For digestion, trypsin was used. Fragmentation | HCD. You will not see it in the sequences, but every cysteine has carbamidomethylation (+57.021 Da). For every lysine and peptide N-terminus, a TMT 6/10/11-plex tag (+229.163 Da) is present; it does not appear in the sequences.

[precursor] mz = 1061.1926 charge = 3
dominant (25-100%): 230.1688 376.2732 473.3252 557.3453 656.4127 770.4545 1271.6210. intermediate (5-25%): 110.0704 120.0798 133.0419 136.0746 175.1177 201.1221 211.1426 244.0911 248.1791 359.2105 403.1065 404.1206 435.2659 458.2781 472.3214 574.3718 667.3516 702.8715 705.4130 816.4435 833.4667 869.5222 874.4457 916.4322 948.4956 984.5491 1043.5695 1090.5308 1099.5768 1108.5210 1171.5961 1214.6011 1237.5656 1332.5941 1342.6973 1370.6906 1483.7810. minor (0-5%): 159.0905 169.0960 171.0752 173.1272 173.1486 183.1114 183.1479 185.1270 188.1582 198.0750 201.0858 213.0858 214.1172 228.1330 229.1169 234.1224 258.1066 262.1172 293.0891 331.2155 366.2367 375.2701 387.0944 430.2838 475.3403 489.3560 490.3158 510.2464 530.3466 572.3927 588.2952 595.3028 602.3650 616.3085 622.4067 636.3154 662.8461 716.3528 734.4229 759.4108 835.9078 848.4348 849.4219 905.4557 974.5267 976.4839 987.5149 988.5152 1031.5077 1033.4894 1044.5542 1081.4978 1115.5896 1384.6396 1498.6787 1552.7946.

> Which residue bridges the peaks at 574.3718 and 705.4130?
For a gap of 131.0412, the match is methionine (M), with residue mass 131.0405.

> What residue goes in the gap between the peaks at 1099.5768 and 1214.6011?
The gap is 115.0243, which matches aspartate (D), residue mass 115.0269.

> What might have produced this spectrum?
EVVVNVDDDGVISLNFECDQMTPK
Conf.: 99%

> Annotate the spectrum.
120.0798 -> imm. F, 133.0419 -> imm. C(cam), 173.1272 -> int. IS-CO, 183.1114 -> int. IS-H2O, 201.1221 -> int. IS, 214.1172 -> int. VN, 228.1330 -> int. LN, 230.1688 -> cleaved tag, 234.1224 -> int. NF-CO, 244.0911 -> int. DQ, 262.1172 -> int. NF, 331.2155 -> a1, 359.2105 -> b1, 376.2732 -> y1, 403.1065 -> int. DDDG, 404.1206 -> int. CDQ, 430.2838 -> a2, 458.2781 -> b2, 473.3252 -> y2, 557.3453 -> b3, 574.3718 -> y3, 656.4127 -> b4, 705.4130 -> y4, 770.4545 -> b5, 816.4435 -> y5-NH3, 833.4667 -> y5, 869.5222 -> b6, 948.4956 -> y6, 984.5491 -> b7, 1033.4894 -> y16-NH3²⁺, 1099.5768 -> b8, 1108.5210 -> y7, 1214.6011 -> b9, 1237.5656 -> y8, 1271.6210 -> b10, 1342.6973 -> a11, 1370.6906 -> b11, 1384.6396 -> y9, 1483.7810 -> b12, 1498.6787 -> y10, 1552.7946 -> b13-H2O

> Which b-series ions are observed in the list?
b1, b2, b3, b4, b5, b6, b7, b8, b9, b10, b11 and b12.

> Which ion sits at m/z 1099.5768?
The signal at m/z 1099.5768 is annotated b8: the first 8 residues (EVVVNVDD), charge 1+.

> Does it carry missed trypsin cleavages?
No missed sites.